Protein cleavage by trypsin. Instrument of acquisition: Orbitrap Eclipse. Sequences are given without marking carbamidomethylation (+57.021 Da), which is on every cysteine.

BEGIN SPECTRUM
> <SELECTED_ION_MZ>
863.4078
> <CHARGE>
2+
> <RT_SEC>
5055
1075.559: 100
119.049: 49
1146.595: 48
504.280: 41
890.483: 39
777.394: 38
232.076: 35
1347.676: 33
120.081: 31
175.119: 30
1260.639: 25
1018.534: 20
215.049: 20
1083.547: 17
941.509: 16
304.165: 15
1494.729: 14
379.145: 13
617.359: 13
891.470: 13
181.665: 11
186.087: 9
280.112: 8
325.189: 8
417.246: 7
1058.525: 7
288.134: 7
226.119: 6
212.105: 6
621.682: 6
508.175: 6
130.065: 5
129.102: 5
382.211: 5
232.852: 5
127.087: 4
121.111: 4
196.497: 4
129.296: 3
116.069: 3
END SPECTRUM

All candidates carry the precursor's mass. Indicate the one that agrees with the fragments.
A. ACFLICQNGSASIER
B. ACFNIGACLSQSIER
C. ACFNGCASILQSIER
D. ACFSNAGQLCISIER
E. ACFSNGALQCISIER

Answer: D
Counting the matched b and y ions gives 8 for A, 8 for B, 8 for C, 15 for D and 13 for E.

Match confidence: firm, 99%
Ion assignments:
175.119,y1
304.165,y2
417.246,y3
504.280,y4
617.359,y5
777.394,y6
890.483,y7
1018.534,y8
1075.559,y9
1146.595,y10
1260.639,y11
1347.676,y12
1494.729,y13
232.076,b2
379.145,b3
1058.525,y9-NH3
186.087,internal NA
120.081,immonium F